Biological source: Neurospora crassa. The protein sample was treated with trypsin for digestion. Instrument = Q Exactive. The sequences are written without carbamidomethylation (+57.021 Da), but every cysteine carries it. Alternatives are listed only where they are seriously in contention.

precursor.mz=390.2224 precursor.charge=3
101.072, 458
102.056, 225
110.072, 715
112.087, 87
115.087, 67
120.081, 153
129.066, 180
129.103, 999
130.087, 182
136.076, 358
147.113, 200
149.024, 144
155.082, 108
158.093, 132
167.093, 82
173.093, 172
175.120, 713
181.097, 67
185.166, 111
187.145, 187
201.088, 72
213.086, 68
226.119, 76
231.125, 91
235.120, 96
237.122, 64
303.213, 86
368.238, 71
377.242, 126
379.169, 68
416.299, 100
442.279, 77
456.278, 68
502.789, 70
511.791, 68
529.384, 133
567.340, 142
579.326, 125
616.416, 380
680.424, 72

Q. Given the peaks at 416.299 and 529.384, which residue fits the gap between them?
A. They sit 113.085 apart, and that matches leucine or isoleucine (L/I) (residue mass 113.084).

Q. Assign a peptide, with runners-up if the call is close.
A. GAETGHSLLKR (confidence 0.90)

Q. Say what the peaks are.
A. 101.072 (a2); 102.056 (imm. E); 110.072 (imm. H); 112.087 (imm. R-17); 129.066 (b2); 158.093 (y1-17); 173.093 (internal-AE-28); 175.120 (y1); 201.088 (internal-AE); 303.213 (y2); 368.238 (y6-18^2+); 377.242 (y6^2+); 416.299 (y3); 456.278 (y8^2+); 511.791 (y9-18^2+); 529.384 (y4); 616.416 (y5)

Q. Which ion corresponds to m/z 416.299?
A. m/z 416.299 is due to y3, that is, the last 3 residues (LKR), charge 1+.